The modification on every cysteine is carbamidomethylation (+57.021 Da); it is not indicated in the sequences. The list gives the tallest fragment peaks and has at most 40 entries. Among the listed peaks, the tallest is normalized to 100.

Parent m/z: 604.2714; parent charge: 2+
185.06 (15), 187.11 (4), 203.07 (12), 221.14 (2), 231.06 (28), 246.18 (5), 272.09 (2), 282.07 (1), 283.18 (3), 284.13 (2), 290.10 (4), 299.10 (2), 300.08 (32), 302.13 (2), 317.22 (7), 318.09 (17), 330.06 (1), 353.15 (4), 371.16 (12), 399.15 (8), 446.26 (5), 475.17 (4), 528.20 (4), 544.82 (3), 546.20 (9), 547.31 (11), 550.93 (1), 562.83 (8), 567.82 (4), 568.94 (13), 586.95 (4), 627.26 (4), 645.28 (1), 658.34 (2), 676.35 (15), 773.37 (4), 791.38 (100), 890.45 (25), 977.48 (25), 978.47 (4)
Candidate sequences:
- DDSVDETEAVK 0.99
PTMs: none | Molecular formula: C48H78N12O24 | Calculated monoisotopic mass: 1206.5252 Da | Bond coverage: 8 of 10 | Source protein: Serrate RNA effector molecule homolog (SRRT, Q9BXP5) | Position in protein: 160-170 | Taxon: Homo sapiens | Measured neutral mass: 1206.528 Da | Stretches of unproven order: V10-K11
Peaks accounted for:
* 246.18 = y2+
* 317.22 = y3+
* 446.26 = y4+
* 547.31 = y5+
* 676.35 = y6+
* 791.38 = y7+
* 890.45 = y8+
* 977.48 = y9+
* 231.06 = b2+
* 318.09 = b3+
* 658.34 = y6-H2O+
* 773.37 = y7-H2O+
* 300.08 = b3-H2O+
* 399.15 = b4-H2O+
* 203.07 = a2+
* 290.10 = a3+
* 187.11 = internal SV
* 284.13 = internal DSV-H2O
* 302.13 = internal DSV
* 475.17 = internal DETE

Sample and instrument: The sample was taken from Homo sapiens. Note that fragmentation was by HCD.